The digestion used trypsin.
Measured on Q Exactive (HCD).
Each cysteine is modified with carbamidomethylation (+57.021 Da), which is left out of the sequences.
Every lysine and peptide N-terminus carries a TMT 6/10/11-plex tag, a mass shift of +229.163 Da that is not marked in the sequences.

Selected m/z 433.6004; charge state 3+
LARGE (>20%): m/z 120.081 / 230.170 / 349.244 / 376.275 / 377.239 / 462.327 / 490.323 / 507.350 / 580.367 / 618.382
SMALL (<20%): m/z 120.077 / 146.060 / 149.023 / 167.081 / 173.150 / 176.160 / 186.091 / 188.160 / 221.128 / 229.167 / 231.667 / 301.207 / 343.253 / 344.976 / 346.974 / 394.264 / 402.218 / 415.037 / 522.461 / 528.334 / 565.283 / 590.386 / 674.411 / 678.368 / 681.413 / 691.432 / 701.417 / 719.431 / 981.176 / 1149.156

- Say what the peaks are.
  y1 +K at 376.275, y3 +FG at 580.367, y4 +T at 681.413, b1 +F at 377.239, b2 +I at 490.323, b3 +Q at 618.382, b4 +T at 719.431, b4-H2O at 701.417, a1 at 349.244, a2 at 462.327, a3 at 590.386, a4 at 691.432, F immonium at 120.081, whole tag at 230.170

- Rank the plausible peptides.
  FIQTFGK
Confidence in the match: 0.95